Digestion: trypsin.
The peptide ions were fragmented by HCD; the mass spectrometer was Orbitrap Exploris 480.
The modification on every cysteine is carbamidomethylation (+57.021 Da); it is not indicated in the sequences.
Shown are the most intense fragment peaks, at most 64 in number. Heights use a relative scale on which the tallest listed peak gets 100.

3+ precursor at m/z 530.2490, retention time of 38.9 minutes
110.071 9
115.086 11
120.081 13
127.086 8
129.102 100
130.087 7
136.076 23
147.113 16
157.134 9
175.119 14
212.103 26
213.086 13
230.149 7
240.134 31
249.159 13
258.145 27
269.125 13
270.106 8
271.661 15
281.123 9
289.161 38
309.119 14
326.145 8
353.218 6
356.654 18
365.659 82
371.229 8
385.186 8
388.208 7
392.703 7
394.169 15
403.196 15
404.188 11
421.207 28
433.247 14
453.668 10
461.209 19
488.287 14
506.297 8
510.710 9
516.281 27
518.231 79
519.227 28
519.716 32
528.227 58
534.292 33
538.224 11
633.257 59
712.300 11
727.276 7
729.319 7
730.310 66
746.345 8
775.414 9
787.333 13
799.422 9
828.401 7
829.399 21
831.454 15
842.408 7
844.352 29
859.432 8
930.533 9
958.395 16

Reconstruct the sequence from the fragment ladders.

The precursor at m/z 530.2490, charge 3+, has a neutral mass of 1587.725 Da.

y ions: C-terminus first, starting mass water plus a proton (19.018):
y1 175.119: +156.101 = R
y? 289.161: +114.042 = a mass that would fit N, or G + G
y? 404.188: +115.027 = D
y? 461.209: +57.021 = G
y? 518.231: +57.022 = G
y? 633.257: +115.026 = D
y? 730.310: +97.053 = P
y? 787.333: +57.023 = G
y? 844.352: +57.019 = G
y? 958.395: +114.043 = N
Last y -> MH+ (whole peptide): 630.34 = a gap, not read here

b ions read from the N-terminal end; the starting point is a proton (1.007):
b2 258.145: +257.138 = possibly E + K, or R + T
b3 421.207: +163.062 = Y
b4 534.292: +113.085 = L/I
b? 859.432: +325.140 = a gap, not read here

The complement of y 958.395 lies 97.05 from b 534.292: P

Putting the steps together: [gap 257.138]YLPNGGPDGGD[gap 114.042]R. This is not a full sequence. L is written for L/I.

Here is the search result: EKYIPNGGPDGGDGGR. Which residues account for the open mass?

257.138: EK, 257.138 by calculation
114.042: GG, 114.043 by calculation
Its calculated mass is 1587.728 Da, and the precursor gives 1587.725.

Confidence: near certain, 99%
What each peak is: imm Y = 136.08, y1 = 175.12, internal-PN = 212.10, internal-PD = 213.09, a2 = 230.15, b2-18 = 240.13, b2 = 258.15, internal-PNG = 269.13, internal-GPD = 270.11, y3 = 289.16, internal-PNGG = 326.15, y8-18^2+ = 356.65, y8^2+ = 365.66, b7-18^2+ = 392.70, y9^2+ = 394.17, b3-18 = 403.20, y4 = 404.19, b3 = 421.21, y5 = 461.21, a4 = 506.30, b4-18 = 516.28, y6 = 518.23, y12-18^2+ = 519.23, y12-17^2+ = 519.72, y12^2+ = 528.23, b4 = 534.29, internal-PNGGPD = 538.22, y7 = 633.26, y8-18 = 712.30, y8 = 730.31, y9 = 787.33, b8-17 = 842.41, y10 = 844.35, b8 = 859.43, y11 = 958.40